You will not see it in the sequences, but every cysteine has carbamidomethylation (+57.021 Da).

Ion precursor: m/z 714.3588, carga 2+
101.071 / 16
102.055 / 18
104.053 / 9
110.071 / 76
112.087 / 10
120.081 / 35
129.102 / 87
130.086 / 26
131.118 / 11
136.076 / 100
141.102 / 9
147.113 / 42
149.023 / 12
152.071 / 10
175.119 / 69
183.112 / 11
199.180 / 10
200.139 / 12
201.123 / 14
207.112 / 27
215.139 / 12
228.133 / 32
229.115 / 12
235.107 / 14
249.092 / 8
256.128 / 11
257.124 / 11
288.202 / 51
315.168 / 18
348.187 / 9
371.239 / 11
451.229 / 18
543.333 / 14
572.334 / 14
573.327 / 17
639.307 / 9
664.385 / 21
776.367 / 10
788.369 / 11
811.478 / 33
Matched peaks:
- 175.119: y1+ +R
- 288.202: y2+ +L
- 811.478: y8+
- 101.071: imm(Q)
- 112.087: imm(R-NH3)
Best match: LCNDNPQAGAVLR
Confidence: 90%
Runners-up: none close
Mods: only the fixed ones
Formula: C58H98N20O20S
Monoisotopic mass: 1426.6987 Da
Precursor error: +3.0 ppm
Intensity explained: 19%
Bonds covered: 3 of 12
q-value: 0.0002
Observed mass: 1426.703 Da
Order not shown by the fragments: L1-N5, P6-V11

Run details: The sample material stems from Schistosoma mansoni. Experimental condition: material: male head; time: adult, 45 days after mouse infection; sex: male. The enzyme used for digestion was trypsin.